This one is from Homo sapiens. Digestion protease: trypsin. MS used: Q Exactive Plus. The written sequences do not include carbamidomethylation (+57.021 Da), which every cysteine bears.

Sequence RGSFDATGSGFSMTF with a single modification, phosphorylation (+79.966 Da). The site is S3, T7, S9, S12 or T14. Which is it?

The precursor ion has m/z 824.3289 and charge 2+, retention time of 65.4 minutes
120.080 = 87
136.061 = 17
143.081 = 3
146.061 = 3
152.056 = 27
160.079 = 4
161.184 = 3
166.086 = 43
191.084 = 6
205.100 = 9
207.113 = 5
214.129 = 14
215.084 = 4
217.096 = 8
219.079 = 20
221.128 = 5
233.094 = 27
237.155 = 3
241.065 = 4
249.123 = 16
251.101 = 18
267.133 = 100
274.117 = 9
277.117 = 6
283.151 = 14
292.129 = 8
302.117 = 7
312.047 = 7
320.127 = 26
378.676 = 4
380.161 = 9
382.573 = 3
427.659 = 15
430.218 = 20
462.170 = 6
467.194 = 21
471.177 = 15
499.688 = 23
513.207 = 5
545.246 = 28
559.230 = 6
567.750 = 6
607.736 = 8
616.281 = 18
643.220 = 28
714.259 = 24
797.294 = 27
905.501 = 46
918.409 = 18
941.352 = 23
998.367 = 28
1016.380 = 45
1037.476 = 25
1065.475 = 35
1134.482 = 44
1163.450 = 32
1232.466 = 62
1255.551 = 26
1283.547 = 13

Supporting ion data: b5 at 643.220 and b6 at 714.259. Fit: S3, not T7. Putting the modification on S3 matches b5 at 643.220 and b6 at 714.259; putting it on S9 does not. The signal assigned to b5 at 643.220, b10 at 1016.380 and b11 at 1163.450 is compatible with S3 and not with S12. It is on S3, making the peptide RGS[Phospho]FDATGSGFSMTF.

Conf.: 0.99
Annotation: 120.08 = imm(F), 166.09 = y1, 191.08 = internal-SM-CO, 205.10 = internal-MT-CO, 214.13 = b2, 215.08 = internal-MT-H2O, 219.08 = internal-SM, 233.09 = internal-MT, 249.12 = y2-H2O, 267.13 = y2, 274.12 = internal-SGF-H2O, 283.15 = b3-H3PO4, 292.13 = internal-SGF, 302.12 = internal-SMT-H2O, 320.13 = internal-SMT, 380.16 = y3-H2O, 427.66 = b8-H2O²⁺, 430.22 = b4-H3PO4, 467.19 = y4-H2O, 471.18 = b9-H2O²⁺, 499.69 = b10-H2O²⁺, 545.25 = b5-H3PO4, 616.28 = b6-H3PO4, 643.22 = b5, 714.26 = b6, 797.29 = b7-H2O, 918.41 = b10-H3PO4, 941.35 = b9-H2O, 998.37 = b10-H2O, 1016.38 = b10, 1065.48 = b11-H3PO4, 1163.45 = b11, 1232.47 = b12-H2O, 1283.55 = b13-H3PO4